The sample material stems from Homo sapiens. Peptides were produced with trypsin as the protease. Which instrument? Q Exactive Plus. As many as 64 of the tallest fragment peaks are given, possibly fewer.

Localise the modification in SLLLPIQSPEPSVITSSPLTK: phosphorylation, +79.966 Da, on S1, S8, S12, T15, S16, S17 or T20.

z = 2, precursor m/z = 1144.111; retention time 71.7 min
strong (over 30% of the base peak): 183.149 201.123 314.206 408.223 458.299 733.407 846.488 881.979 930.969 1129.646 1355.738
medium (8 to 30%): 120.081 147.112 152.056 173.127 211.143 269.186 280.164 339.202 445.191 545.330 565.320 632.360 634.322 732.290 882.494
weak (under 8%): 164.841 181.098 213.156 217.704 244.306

site: S8 | peptide: SLLLPIQS[Phospho]PEPSVITSSPLTK. Placement on S8 fits y11^2 at 565.320, y11 at 1129.646 and y13 at 1355.738; placement on S12 does not. Placement on S8 fits b2 at 201.123, b3 at 314.206 and y17^2 at 930.969; placement on S1 does not. S8, not T15, is consistent with y7 at 733.407, y11 at 1129.646 and y13 at 1355.738.

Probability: 0.99
Explained peaks: 147.112 y1; 173.127 a2; 183.149 internal LP-CO; 201.123 b2; 211.143 internal LP; 314.206 b3; 339.202 internal PIQ; 458.299 y4; 545.330 y5; 565.320 y11^2; 632.360 y6; 732.290 internal PIQS[Phospho]PE; 733.407 y7; 846.488 y8; 881.979 y17-H3PO4^2; 930.969 y17^2; 1129.646 y11; 1355.738 y13